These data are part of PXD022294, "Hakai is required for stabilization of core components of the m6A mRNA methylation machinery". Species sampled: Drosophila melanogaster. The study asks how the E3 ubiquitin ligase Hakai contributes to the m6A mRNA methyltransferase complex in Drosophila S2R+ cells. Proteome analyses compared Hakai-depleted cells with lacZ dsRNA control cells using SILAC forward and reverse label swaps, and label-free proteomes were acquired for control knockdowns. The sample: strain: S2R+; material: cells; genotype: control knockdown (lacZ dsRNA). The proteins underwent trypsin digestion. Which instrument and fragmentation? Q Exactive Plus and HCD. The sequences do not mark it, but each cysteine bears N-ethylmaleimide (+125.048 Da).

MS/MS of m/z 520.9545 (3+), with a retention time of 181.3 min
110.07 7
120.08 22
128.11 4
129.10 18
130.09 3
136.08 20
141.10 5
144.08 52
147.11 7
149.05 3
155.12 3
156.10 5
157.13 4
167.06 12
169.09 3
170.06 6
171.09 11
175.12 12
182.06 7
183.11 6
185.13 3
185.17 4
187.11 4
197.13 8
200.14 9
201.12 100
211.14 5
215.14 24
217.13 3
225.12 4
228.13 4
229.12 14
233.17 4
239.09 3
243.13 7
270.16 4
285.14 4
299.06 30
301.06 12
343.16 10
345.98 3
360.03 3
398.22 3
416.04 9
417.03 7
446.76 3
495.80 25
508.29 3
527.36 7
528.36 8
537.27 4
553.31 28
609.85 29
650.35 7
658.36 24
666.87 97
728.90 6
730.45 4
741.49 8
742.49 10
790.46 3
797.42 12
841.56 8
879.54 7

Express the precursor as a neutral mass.
1559.842 Da. Working: subtract the proton mass 1.00728 from the m/z, then multiply by 3.

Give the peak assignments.
175.12 -> y1 +R, 508.29 -> y4 +LGY, 495.80 -> y8++, 553.31 -> y9++ +D, 609.85 -> y10++ +L, 666.87 -> y11++ +N, 229.12 -> b2 +DI, 343.16 -> b3 +N, 658.36 -> y11-NH3++, 201.12 -> a2, 200.14 -> int. IN-CO, 228.13 -> int. IN, 136.08 -> imm. Y

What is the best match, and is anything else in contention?
DINLDINRVLGYR
Match probability: 99%

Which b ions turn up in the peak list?
b2 and b3.

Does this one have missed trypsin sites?
1: after R8.

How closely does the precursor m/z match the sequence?
By calculation the m/z is 520.9546, which means an error of -0.2 ppm.